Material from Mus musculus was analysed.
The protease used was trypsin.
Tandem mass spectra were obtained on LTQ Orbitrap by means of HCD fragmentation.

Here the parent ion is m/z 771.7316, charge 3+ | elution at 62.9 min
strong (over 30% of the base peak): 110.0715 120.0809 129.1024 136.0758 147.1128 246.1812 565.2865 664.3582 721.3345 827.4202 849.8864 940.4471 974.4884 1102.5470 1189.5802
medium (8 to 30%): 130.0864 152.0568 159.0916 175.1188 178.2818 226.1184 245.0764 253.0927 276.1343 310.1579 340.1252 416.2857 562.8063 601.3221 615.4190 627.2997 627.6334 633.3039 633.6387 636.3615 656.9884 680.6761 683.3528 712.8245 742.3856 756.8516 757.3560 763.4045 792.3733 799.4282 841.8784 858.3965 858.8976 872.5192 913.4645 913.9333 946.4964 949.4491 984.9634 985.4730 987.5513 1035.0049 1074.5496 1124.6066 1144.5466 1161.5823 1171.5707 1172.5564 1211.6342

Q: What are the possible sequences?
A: RGFGFVYFQSHDAADKAAVVK
Probability: 0.99

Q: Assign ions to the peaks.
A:
136.0758  Y immonium
664.3582  b6+
827.4202  b7+
849.8864  b15++
129.1024  y1-H2O+
721.3345  b12++
110.0715  H immonium
120.0809  F immonium
147.1128  y1+
246.1812  y2+
1189.5802  b10+
974.4884  b8+
940.4471  b17-H2O++
1102.5470  b9+
565.2865  b5+
636.3615  a6+
946.4964  a8+
1161.5823  a10+
130.0864  y1-NH3+
792.3733  b14++
757.3560  b13++ iso1
987.5513  y10+
985.4730  b18++ iso1
756.8516  b13++
799.4282  a7+
1074.5496  a9+
984.9634  b18++
872.5192  y9+
949.4491  b17++
615.4190  y6+
913.9333  b16++
1124.6066  y11+
1172.5564  b10-NH3+
253.0927  internal-HD
1171.5707  b10-H2O+
712.8245  b12-NH3++
1211.6342  y12+
340.1252  internal-SHD
416.2857  y4+
276.1343  internal-FQ
562.8063  y11++

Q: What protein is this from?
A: Heterogeneous nuclear ribonucleoprotein A0 (Hnrnpa0, Q9CX86), residues 139 to 159.